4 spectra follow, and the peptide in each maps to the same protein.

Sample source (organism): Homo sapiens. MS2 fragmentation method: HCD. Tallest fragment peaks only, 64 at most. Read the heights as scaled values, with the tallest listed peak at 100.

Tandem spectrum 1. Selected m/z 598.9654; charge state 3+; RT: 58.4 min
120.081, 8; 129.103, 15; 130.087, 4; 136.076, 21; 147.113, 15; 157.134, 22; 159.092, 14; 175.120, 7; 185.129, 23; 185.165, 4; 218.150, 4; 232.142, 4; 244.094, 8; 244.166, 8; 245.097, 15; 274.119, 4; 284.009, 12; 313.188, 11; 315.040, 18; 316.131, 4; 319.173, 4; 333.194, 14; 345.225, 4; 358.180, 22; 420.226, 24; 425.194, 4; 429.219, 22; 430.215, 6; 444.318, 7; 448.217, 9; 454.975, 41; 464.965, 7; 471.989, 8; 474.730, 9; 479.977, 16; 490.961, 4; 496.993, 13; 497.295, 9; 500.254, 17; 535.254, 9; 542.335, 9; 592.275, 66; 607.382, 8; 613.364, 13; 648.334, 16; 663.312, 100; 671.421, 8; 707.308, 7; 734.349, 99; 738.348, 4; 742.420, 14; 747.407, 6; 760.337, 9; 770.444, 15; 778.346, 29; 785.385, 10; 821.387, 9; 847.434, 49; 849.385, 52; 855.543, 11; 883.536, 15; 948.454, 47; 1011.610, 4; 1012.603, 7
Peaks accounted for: 734.35 -> y7; 592.28 -> y5; 849.39 -> b8; 847.43 -> y8; 948.45 -> b9; 778.35 -> b7; 420.23 -> y3; 185.13 -> int IA; 429.22 -> b4; 157.13 -> int IA-CO; 358.18 -> int PM[+15.9949]I; 136.08 -> Imm-Y; 500.25 -> b5; 245.10 -> int PM[+15.9949]; 129.10 -> y1-H2O; 147.11 -> y1; 333.19 -> y2; 159.09 -> Imm-W; 313.19 -> int LAAG; 785.39 -> b8-CH4SO; 760.34 -> b7-H2O; 821.39 -> a8; 535.25 -> y4; 244.09 -> int AGD; 707.31 -> int PM[+15.9949]IAYD; 130.09 -> y1-NH3; 316.13 -> b3; 274.12 -> int SW
Peptide matches:
1. APM[+15.9949]IAYDAVLAAGDSWK (confidence 99%)

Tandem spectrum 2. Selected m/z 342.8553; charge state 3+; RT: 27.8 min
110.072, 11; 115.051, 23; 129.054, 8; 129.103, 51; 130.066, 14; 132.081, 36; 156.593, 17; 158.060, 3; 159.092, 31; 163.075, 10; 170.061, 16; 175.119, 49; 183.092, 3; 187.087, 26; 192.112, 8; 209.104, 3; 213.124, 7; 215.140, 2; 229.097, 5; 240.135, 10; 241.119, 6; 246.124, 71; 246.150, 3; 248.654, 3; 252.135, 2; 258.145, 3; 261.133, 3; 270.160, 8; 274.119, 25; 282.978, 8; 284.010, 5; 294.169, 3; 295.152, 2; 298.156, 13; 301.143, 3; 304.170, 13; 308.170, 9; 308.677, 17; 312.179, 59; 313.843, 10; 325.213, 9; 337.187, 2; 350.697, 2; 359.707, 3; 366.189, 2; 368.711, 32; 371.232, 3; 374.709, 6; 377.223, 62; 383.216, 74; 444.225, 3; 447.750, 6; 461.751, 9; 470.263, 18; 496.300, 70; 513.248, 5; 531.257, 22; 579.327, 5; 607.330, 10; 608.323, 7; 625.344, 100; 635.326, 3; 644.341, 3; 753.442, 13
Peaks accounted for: 625.34 -> y5; 383.22 -> y3; 246.12 -> a2; 496.30 -> y4; 377.22 -> y6++; 312.18 -> y2; 175.12 -> y1; 368.71 -> y6-NH3++; 159.09 -> Imm-W; 274.12 -> b2; 531.26 -> b4; 470.26 -> y7++; 156.59 -> y2++; 753.44 -> y6; 304.17 -> y5-H2O++; 110.07 -> Imm-H; 240.14 -> int KE-H2O; 313.84 -> y7+++; 607.33 -> y5-H2O; 461.75 -> y7-NH3++; 192.11 -> y3++; 513.25 -> b4-H2O; 294.17 -> y2-H2O; 644.34 -> b5; 209.10 -> int AH; 258.15 -> int KE; 248.65 -> y4++; 371.23 -> int KEL; 444.23 -> int WKE; 295.15 -> y2-NH3; 366.19 -> y3-NH3
Peptide matches:
1. SWKELAHR (confidence 99%)

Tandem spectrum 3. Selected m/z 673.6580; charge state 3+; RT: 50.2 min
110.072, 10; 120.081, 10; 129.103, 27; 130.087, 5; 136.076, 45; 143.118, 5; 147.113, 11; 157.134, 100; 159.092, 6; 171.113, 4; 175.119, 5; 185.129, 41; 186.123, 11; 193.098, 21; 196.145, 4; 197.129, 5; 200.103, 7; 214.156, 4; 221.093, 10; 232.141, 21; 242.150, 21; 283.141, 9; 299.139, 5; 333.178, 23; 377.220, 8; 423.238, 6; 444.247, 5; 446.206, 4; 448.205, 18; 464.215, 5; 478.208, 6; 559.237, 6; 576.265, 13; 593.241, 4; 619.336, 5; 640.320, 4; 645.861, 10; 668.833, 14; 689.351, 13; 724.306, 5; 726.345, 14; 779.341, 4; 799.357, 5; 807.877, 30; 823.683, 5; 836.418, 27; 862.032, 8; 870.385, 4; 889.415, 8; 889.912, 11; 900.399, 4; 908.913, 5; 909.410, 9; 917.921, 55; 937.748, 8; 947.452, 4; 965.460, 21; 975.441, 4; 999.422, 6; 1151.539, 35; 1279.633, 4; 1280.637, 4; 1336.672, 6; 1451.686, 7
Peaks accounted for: 157.13 -> a2; 917.92 -> y15++; 136.08 -> Imm-Y; 185.13 -> b2; 1151.54 -> y9; 807.88 -> y13++; 836.42 -> y7; 129.10 -> y1-H2O; 333.18 -> y3; 193.10 -> int GY-CO; 242.15 -> b3; 965.46 -> y8; 448.21 -> y4; 726.35 -> y12++; 668.83 -> y11++; 689.35 -> y6; 576.27 -> y5; 147.11 -> y1; 889.91 -> y14++ iso1; 186.12 -> int GK; 221.09 -> int GY; 120.08 -> Imm-F; 909.41 -> y15-NH3++; 889.42 -> y14++; 1451.69 -> y12; 159.09 -> Imm-W; 559.24 -> y5-NH3; 130.09 -> y1-NH3; 799.36 -> y13-NH3++; 143.12 -> int LG-CO; 464.22 -> int YN[+0.9840]GK; 908.91 -> y15-H2O++; 214.16 -> a3; 171.11 -> int LG; 1280.64 -> y10 iso1; 640.32 -> y10++; 1279.63 -> y10; 947.45 -> y8-H2O
Peptide matches:
1. ALGYYN[+0.9840]GKWEFLQDGEK (confidence 99%)

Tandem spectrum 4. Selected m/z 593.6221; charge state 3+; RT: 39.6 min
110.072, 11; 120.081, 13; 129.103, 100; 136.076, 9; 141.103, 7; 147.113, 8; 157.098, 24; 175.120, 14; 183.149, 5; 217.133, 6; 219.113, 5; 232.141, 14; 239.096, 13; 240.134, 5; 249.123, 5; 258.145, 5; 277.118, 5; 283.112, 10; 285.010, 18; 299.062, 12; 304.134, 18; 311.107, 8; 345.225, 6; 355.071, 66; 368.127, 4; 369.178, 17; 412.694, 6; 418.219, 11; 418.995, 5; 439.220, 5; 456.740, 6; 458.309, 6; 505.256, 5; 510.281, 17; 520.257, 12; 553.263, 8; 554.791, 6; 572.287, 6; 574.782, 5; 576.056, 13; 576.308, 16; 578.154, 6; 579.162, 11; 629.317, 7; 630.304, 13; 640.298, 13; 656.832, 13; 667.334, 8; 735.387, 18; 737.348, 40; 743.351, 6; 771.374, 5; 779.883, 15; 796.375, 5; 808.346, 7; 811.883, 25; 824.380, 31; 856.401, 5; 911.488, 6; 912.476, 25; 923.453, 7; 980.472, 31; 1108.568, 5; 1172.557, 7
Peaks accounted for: 129.10 -> a2; 737.35 -> y6; 980.47 -> y9; 824.38 -> y7; 811.88 -> y14++; 157.10 -> b2; 735.39 -> b7-CH4SO; 304.13 -> b3; 369.18 -> y6++; 779.88 -> y14-CH4SO++; 640.30 -> y5; 656.83 -> y12++; 120.08 -> Imm-F; 283.11 -> int M[+15.9949]Y-CO; 136.08 -> Imm-Y; 147.11 -> y1; 553.26 -> y4; 311.11 -> int M[+15.9949]Y; 923.45 -> y8; 554.79 -> y10++; 572.29 -> precursor-CH4SO+++; 412.69 -> y7++; 743.35 -> b14-H2O++; 439.22 -> y3; 240.13 -> b3-CH4SO; 1108.57 -> y10; 258.15 -> y2-H2O; 856.40 -> b8; 368.13 -> int M[+15.9949]YG
Peptide matches:
1. GVM[+15.9949]YGFKGVSPSNYEK (confidence 99%)

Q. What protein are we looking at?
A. ADP-ribosylhydrolase ARH1 (ADPRH, P54922).

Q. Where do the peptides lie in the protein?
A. ALGYYNGKWEFLQDGEK (16-32), APMIAYDAVLAAGDSWK (274-290), SWKELAHR (288-295), GVMYGFKGVSPSNYEK (315-330).

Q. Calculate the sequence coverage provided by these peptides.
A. 55 of 357 residues; coverage 15%.